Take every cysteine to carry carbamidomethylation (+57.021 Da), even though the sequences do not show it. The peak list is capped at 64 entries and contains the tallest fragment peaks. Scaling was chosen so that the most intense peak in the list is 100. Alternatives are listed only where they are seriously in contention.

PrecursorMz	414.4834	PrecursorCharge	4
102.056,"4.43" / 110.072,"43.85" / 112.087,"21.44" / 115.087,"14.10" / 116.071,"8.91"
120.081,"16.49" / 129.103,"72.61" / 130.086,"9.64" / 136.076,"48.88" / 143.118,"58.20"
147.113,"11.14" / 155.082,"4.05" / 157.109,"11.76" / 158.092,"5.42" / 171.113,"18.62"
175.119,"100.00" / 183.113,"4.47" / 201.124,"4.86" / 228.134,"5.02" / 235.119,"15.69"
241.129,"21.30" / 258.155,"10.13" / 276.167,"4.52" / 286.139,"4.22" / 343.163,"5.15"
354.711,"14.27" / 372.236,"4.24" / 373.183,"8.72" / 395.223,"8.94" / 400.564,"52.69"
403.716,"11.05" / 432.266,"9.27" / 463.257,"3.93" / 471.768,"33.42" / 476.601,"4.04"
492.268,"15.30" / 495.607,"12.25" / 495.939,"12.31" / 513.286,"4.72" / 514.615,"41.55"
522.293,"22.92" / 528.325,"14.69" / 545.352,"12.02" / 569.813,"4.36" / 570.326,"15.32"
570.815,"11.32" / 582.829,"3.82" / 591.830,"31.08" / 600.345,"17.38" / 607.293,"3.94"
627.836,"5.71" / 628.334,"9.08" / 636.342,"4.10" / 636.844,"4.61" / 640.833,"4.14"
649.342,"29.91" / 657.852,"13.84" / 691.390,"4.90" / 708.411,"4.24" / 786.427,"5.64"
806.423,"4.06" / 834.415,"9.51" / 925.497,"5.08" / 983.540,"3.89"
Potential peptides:
1. LGGLDTRPHYITRR (confidence 99%)
Calculated monoisotopic mass: 1653.9063 Da
Matched intensity: 68%
From protein: Vacuolar protein sorting-associated protein 52 homolog (VPS52, Q8N1B4)
Location: 499-512
Taxon: Homo sapiens
Precursor neutral mass: 1653.904 Da
Annotated peaks: imm H (110.072) | imm R-17 (112.087) | imm Y (136.076) | a(2) (143.118) | y(1)-18 (157.109) | y(1)-17 (158.092) | b(2) (171.113) | y(1) (175.119) | b(3) (228.134) | PH internal (235.119) | TR internal (258.155) | GLD internal (286.139) | GGLD internal (343.163) | y(5)(2+) (354.711) | DTR internal (373.183) | y(9)(3+) (400.564) | y(3) (432.266) | y(7)-17(2+) (463.257) | y(7)(2+) (471.768) | y(11)(3+) (476.601) | TRPH internal (492.268) | y(12)(3+) (495.607) | y(12)(3+) isotope (495.939) | y(13)(3+) (514.615) | y(4)-17 (528.325) | y(4) (545.352) | y(9)-17(2+) (591.830) | y(9)(2+) (600.345) | y(10)-17(2+) (649.342) | y(10)(2+) (657.852) | y(5)-17 (691.390) | y(5) (708.411) | y(7)-17 (925.497)

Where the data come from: The sample is from Homo sapiens. Recorded for this sample: material: peripheral blood mononuclear cells; treatment: untreated control; extract: cytoplasmic proteins; method: LC-MS/MS, Q Exactive. Digestion: trypsin. Fragmentation method: HCD.